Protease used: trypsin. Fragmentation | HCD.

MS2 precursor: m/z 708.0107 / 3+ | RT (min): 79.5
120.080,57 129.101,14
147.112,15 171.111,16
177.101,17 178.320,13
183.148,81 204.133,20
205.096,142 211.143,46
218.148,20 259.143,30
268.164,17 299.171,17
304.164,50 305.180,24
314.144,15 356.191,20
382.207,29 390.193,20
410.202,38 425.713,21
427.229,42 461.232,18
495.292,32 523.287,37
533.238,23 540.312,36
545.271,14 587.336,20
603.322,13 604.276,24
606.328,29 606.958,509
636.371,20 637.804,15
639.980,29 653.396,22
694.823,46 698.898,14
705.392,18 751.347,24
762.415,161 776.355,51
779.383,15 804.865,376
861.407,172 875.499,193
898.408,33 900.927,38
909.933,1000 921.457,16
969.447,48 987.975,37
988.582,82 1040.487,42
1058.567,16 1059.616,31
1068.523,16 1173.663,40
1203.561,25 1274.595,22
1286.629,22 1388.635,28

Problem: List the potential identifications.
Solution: FGVPLGYGGPHAAFFAC(+125.05)TGK (99%)

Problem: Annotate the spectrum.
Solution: 120.080 = imm. F, 129.101 = y1-H2O, 147.112 = y1, 171.111 = int. LG, 177.101 = a2, 183.148 = int. PL-CO, 204.133 = y2, 205.096 = b2, 211.143 = int. PL, 268.164 = int. PLG, 304.164 = b3, 305.180 = y3, 533.238 = y4, 545.271 = int. PLGYGG, 604.276 = y5, 606.958 = y17+++, 637.804 = y11++, 639.980 = y18+++, 694.823 = y13++, 751.347 = y6, 776.355 = y14++, 804.865 = y15++, 861.407 = y16++, 898.408 = y7, 900.927 = y17-H2O++, 909.933 = y17++, 969.447 = y8, 987.975 = y19++, 1040.487 = y9, 1274.595 = y11, 1388.635 = y13